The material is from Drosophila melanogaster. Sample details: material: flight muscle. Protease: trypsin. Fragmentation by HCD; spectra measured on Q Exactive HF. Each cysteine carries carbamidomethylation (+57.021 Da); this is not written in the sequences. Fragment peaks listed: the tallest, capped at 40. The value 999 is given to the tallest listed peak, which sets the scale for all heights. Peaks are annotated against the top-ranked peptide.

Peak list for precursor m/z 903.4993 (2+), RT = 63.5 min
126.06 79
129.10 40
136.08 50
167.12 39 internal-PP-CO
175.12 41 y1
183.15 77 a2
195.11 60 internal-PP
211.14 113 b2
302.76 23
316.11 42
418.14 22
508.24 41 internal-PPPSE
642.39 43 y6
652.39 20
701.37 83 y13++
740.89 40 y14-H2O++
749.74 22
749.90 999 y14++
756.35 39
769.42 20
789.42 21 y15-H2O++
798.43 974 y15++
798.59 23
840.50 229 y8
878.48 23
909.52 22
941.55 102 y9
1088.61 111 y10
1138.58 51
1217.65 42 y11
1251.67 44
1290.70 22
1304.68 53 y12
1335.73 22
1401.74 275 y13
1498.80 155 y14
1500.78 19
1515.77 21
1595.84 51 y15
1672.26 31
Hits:
1) PLPPPSEFTPTPLLGSR	secure
Chemical formula: C84H132N20O24
Share of listed intensity explained: 85%
Backbone bonds with an ion: 10 of 16
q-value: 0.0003
From protein: IP18102p (CG17041, A2RVI0)
Order taken from the database: P1-L2, P10-T11, P12-S16